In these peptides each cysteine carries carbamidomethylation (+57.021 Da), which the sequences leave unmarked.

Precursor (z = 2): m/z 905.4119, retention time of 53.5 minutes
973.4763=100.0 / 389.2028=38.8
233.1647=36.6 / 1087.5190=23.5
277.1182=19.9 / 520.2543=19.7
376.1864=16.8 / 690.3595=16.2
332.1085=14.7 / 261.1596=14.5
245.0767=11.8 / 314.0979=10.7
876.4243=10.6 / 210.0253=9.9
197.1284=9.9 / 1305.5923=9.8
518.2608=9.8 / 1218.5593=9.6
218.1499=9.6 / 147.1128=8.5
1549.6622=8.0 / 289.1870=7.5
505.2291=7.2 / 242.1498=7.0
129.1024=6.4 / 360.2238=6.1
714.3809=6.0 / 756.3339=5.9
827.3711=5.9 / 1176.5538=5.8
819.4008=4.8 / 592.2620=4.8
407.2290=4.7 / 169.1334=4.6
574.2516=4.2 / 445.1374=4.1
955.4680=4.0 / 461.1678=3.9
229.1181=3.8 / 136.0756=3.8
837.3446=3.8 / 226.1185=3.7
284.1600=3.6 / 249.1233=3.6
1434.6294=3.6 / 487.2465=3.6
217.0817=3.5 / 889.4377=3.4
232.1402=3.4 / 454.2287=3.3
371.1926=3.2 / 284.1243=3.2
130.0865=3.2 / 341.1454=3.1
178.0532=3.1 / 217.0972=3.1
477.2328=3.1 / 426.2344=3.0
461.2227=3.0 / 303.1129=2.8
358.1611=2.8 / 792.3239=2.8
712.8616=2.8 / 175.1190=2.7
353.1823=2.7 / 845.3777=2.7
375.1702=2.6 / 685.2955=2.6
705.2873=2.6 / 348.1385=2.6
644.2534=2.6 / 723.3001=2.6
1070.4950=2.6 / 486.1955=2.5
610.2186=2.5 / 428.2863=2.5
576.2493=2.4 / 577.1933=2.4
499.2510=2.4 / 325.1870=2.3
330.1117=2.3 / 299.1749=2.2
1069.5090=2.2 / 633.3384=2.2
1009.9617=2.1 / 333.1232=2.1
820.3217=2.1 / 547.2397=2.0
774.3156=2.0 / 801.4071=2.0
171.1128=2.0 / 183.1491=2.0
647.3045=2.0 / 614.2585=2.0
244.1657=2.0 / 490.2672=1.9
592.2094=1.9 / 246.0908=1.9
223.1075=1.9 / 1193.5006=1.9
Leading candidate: FIDESMNPGEGICAAAK
Chance of being right: 99%
Other possibilities: n/a
Molecular formula: C76H120N20O27S2; Precursor mass error: +1.1 ppm; Backbone bonds with an ion: 15 of 16; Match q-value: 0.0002; Protein match: UspA domain-containing protein (PLOB_00050007, A0ABN8Q3E5); Species: Porites lobata; Neutral mass: 1808.809 Da; Residues the ladder does not order: F1-I2
Assignments: y1-H2O (129.1024) | y1-NH3 (130.0865) | y1 (147.1128) | int. GI (171.1128) | int. ES (217.0817) | y2 (218.1499) | int. ID (229.1181) | a2 (233.1647) | int. DE (245.0767) | int. MN (246.0908) | b2 (261.1596) | int. PGE (284.1243) | y3 (289.1870) | int. CAA (303.1129) | int. DES-H2O (314.0979) | int. DES (332.1085) | int. SMN (333.1232) | int. PGEG (341.1454) | int. IDE (358.1611) | y4 (360.2238) | b3 (376.1864) | int. PGEGI (454.2287) | a4 (477.2328) | y10 2+ (487.2465) | b4 (505.2291) | y5 (520.2543) | b5-H2O (574.2516) | b5 (592.2620) | int. PGEGIC (614.2585) | y6 (633.3384) | y7 (690.3595) | b6-H2O (705.2873) | b6 (723.3001) | y8 (819.4008) | b7-NH3 (820.3217) | b7 (837.3446) | y9 (876.4243) | y10-H2O (955.4680) | y10 (973.4763) | y11-H2O (1069.5090) | y11-NH3 (1070.4950) | y11 (1087.5190) | y12 (1218.5593) | y13 (1305.5923) | y14 (1434.6294) | y15 (1549.6622)

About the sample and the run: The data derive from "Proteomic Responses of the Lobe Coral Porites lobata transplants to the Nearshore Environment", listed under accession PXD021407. Species: Porites lobata. Recorded for this sample: material: coral fragment; extract: host S9 post-mitochondrial protein fraction, tryptic digest. The digest was prepared with trypsin. Instrument: Q Exactive (fragmentation by HCD).